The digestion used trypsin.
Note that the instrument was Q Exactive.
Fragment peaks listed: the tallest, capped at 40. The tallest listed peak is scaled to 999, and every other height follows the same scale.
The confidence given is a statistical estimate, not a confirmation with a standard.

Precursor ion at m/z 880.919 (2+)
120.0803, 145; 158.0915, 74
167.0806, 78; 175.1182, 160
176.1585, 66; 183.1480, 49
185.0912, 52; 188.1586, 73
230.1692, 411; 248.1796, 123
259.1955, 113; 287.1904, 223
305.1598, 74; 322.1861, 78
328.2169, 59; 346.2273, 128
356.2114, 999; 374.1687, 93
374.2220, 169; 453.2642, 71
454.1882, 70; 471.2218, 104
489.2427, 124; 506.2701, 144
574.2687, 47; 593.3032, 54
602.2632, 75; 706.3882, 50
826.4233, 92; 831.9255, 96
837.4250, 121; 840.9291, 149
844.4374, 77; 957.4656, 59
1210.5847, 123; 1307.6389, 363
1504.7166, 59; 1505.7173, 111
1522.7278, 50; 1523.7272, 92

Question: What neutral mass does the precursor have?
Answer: The m/z less the proton mass (1.00728), all multiplied by 2, is 1759.823 Da.

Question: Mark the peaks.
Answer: 120.08 = imm(F), 158.09 = y1-NH3, 167.08 = int. SP-H2O, 175.12 = y1, 185.09 = int. SP, 230.17 = whole tag, 259.20 = a1, 287.19 = b1, 305.16 = y2-NH3, 322.19 = y2, 356.21 = b2-H3PO4, 374.17 = int. PFE, 453.26 = b3-H3PO4, 454.19 = b2, 471.22 = int. PPFE, 489.24 = y4-NH3, 506.27 = y4, 593.30 = y5, 602.26 = int. PPFEM, 706.39 = y6, 826.42 = b6-H3PO4, 831.93 = parent-H3PO4^2, 837.43 = y7, 957.47 = b7-H3PO4, 1210.58 = y10, 1307.64 = y11

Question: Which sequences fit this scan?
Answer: (+229.16)-GS(+79.97)PPFEMLSPSFR [confident]

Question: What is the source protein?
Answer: Retinoic acid receptor gamma (RARG, P13631), residues 35 to 47.